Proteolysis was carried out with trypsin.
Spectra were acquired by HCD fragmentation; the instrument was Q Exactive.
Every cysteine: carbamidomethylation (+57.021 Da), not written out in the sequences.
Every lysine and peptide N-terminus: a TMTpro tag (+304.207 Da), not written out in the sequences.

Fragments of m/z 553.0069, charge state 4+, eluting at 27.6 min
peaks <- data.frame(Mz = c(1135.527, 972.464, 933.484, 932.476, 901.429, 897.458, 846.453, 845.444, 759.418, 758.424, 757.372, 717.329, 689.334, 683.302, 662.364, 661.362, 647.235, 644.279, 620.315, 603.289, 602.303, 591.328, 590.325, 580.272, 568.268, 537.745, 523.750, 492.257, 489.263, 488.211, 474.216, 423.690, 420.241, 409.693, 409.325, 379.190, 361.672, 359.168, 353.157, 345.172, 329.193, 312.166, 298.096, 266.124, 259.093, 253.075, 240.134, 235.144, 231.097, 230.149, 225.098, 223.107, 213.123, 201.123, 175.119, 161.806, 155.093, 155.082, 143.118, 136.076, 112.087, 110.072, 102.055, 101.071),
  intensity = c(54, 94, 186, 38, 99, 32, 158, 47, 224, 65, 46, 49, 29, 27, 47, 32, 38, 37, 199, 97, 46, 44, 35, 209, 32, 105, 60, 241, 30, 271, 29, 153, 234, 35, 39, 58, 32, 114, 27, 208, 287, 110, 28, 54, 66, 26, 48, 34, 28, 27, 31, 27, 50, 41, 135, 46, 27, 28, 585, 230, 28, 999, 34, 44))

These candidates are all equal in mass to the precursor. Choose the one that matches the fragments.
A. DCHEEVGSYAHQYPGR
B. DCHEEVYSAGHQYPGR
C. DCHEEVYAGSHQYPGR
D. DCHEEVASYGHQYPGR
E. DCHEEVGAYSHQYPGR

The answer is DCHEEVYAGSHQYPGR, option C. The counts of b and y ions that match are 15 for A, 16 for B, 18 for C, 15 for D and 16 for E.

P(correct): 0.99
Labelled peaks: 110.07 (immonium H) | 329.19 (y(3)+) | 488.21 (b(5)++) | 492.26 (y(4)+) | 420.24 (b(1)+) | 136.08 (immonium Y) | 580.27 (b(2)+) | 620.32 (y(5)+) | 423.69 (b(4)++) | 175.12 (y(1)+) | 359.17 (b(3)++) | 312.17 (y(3)-NH3+) | 537.75 (b(6)++) | 901.43 (y(8)+) | 603.29 (y(5)-NH3+) | 972.46 (y(9)+) | 259.09 (int(EE)) | 379.19 (y(6)++) | 1135.53 (y(10)+) | 266.12 (int(HQ)) | 717.33 (b(3)+) | 757.37 (y(6)+) | 101.07 (immonium Q) | 102.06 (immonium E) | 568.27 (y(10)++) | 225.10 (int(SH)) | 689.33 (a(3)+) | 112.09 (immonium R-NH3) | 298.10 (int(CH)) | 155.08 (int(PG)) | 231.10 (int(EE-CO)) | 353.16 (int(SHQ)) | 683.30 (b(9)++)